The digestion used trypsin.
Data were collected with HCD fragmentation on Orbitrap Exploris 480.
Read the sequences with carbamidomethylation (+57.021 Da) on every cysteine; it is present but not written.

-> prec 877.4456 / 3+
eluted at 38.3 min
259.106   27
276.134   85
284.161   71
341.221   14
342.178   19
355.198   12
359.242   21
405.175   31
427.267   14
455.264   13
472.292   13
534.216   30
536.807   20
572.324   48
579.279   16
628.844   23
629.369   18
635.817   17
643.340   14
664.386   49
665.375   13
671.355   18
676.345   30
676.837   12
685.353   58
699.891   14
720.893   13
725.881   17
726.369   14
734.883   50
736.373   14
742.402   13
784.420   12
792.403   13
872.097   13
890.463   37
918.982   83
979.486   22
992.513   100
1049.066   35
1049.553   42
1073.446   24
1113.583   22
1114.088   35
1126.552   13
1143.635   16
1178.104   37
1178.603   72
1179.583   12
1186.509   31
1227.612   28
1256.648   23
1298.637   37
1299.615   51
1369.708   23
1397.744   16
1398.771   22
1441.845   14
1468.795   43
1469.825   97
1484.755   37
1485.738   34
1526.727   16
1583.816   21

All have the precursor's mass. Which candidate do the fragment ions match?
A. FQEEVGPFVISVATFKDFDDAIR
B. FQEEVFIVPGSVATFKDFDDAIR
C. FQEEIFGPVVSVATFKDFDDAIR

C
Matching b and y ions: 14 for A, 15 for B and 18 for C.

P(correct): 0.99
What each peak is: 992.513 y18++, 276.134 b2, 918.982 y17++, 1178.603 y21++ M+1, 1178.104 y21++, 890.463 b16++, 1484.755 y13, 1298.637 y11, 1049.066 y19++, 1114.088 y20++ M+1, 405.175 b3, 534.216 b4, 1227.612 y10, 259.106 b2-NH3, 1113.583 y20++, 979.486 y8, 1583.816 y14, 359.242 y3, 736.373 y6, 1126.552 y9, 792.403 y14++